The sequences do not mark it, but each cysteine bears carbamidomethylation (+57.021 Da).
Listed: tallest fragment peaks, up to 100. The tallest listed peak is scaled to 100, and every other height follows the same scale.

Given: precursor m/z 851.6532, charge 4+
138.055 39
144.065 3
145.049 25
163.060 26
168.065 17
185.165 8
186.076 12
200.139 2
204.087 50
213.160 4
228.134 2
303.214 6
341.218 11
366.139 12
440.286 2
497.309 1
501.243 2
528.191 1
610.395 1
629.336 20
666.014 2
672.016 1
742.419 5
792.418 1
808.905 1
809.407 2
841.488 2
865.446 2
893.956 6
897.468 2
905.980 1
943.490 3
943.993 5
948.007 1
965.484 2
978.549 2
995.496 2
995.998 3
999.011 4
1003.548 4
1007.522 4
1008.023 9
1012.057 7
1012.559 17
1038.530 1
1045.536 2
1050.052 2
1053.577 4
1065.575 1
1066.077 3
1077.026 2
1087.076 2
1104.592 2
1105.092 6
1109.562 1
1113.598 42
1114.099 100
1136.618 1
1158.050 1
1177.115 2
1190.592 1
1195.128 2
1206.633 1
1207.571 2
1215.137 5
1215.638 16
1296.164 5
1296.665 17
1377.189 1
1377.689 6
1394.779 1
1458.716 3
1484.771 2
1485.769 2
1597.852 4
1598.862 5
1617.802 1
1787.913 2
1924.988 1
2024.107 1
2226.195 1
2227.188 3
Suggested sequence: LVQVGIYN[+1378.4757]GTHVIPNDRK with an M+2 precursor - 90%
Modifications: an N-glycan of composition HexNAc2Hex6 on N8
Cleavages seen: 11 of 17
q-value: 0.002
Source protein: Glutamate receptor ionotropic, NMDA 1 (Grin1, P35438)
Protein positions: 361-378
Organism: Mus musculus
Order not fixed by the main ion series: L1-V2, Y7-N8, G9-T10, P14-D16, R17-K18
Fragment assignments:
y2 +RK	303.214
y5 +PND	629.336
y6 +I	742.419
y7 +V	841.488
y8 +H	978.549
y10 +GT	1136.618
y14(2+)	792.418
y16(2+) +QV	905.980
b2 +LV	213.160
b3 +Q	341.218
b4 +V	440.286
b5 +G	497.309
b6 +I	610.395
b13	1394.779
y16-NH3(2+)	897.468
a2	185.165
HexNAc fragment	138.055
HexNAc fragment	144.065
HexNAc-2H2O	168.065
HexNAc-H2O	186.076
HexNAc	204.087
HexHexNAc	366.139
Hex2HexNAc	528.191
Y0(2+)	1012.057
Y1(2+)	1113.598
Y2(2+)	1215.137
Y3(2+)	1296.164
Y4(2+)	1377.189
Y1	2226.195
internal VQ-CO	200.139
internal VQ	228.134
Y0(2+) M+1	1012.559
Y1(2+) M+1	1114.099
Y2(2+) M+1	1215.638
Y3(2+) M+1	1296.665
Y4(2+) M+1	1377.689
Y1 M+1	2227.188

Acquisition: In terms of species, the sample is from Mus musculus. Experimental condition: genotype: PSD95-GFP knock-in, Cre in CaMKII excitatory neurons; neuron type: excitatory; extract: GFP nanobody pull-down of PSD95 complexes. Peptides were produced with trypsin as the protease. Mass spectrometer LTQ, fragmentation HCD.